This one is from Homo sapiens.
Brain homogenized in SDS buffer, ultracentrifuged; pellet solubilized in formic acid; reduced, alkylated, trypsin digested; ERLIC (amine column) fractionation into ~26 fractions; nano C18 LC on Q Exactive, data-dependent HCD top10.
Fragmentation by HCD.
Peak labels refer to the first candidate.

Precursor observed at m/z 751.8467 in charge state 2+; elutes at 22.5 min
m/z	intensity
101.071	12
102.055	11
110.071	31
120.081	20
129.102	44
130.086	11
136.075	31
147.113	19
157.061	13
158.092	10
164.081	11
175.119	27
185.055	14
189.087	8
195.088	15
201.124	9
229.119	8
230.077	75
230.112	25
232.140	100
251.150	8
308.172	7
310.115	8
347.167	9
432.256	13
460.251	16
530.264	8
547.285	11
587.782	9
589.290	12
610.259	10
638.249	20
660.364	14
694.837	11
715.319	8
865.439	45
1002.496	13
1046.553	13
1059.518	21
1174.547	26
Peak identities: 175.119: y1, 232.140: y2, 347.167: y3, 460.251: y4, 589.290: y5, 865.439: y7, 1002.496: y8, 1059.518: y9, 530.264: y9++, 1174.547: y10, 587.782: y10++, 230.077: b2, 638.249: b6, 158.092: y1-NH3, 610.259: a6, 195.088: internal-GH, 201.124: internal-LD-CO, 229.119: internal-LD, 251.150: internal-HL, 308.172: internal-GHL, 310.115: internal-DGH, 102.055: immonium E, 110.071: immonium H, 136.075: immonium Y
Assignment: NN[Deamidated]VDGHLYELDGR (0.55); else N[Deamidated]NVDGHLYELDGR (0.45)
The peaks do not settle the modification site.
Protein match: Ubiquitin carboxyl-terminal hydrolase isozyme L1 (UCHL1, P09936)
Taxon: Homo sapiens
Neutral mass: 1501.679 Da